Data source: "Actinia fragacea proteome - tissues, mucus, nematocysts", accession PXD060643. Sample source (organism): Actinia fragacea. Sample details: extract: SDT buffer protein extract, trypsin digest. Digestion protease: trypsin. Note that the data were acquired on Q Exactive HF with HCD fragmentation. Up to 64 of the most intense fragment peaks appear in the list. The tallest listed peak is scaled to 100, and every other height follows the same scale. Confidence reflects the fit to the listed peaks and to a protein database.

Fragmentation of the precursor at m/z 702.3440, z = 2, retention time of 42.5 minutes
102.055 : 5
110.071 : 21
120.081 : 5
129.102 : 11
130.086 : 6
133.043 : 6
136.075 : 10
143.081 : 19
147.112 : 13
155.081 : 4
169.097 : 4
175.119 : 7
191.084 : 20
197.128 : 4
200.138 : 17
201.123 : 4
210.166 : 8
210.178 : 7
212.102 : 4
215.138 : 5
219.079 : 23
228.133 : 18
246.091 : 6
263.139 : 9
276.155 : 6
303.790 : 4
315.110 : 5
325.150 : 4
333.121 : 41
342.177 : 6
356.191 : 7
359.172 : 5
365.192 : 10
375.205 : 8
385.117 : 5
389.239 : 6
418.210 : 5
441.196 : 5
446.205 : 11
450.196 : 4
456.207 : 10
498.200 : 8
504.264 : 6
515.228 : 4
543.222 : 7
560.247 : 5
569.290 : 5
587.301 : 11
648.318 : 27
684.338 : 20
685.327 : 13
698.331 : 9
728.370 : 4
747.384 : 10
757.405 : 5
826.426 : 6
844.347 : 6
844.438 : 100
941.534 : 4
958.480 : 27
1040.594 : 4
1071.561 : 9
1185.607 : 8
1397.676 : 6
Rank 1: SMNLNPVGSDLEK
Confidence: 0.99
Lower-ranked matches: none close
PTMs: none
Precursor error: -2.0 ppm
Matched intensity: 65%
Residues whose order the peaks leave open: S1-M2, G8-S9
Fragment assignments: 102.06 [imm(E)] | 129.10 [y1-18] | 130.09 [y1-17] | 147.11 [y1] | 191.08 [a2] | 197.13 [internal PV] | 200.14 [internal NL-28] | 212.10 [internal NP] | 219.08 [b2] | 228.13 [internal NL] | 246.09 [internal MN] | 276.16 [y2] | 315.11 [b3-18] | 333.12 [b3] | 342.18 [internal NLN] | 359.17 [internal MNL] | 365.19 [y7-18^2] | 389.24 [y3] | 418.21 [a4] | 446.21 [b4] | 456.21 [internal PVGSD] | 504.26 [y4] | 543.22 [b5-17] | 560.25 [b5] | 569.29 [internal PVGSDL] | 648.32 [y6] | 747.38 [y7] | 826.43 [y8-18] | 844.44 [y8] | 958.48 [y9] | 1071.56 [y10] | 1185.61 [y11]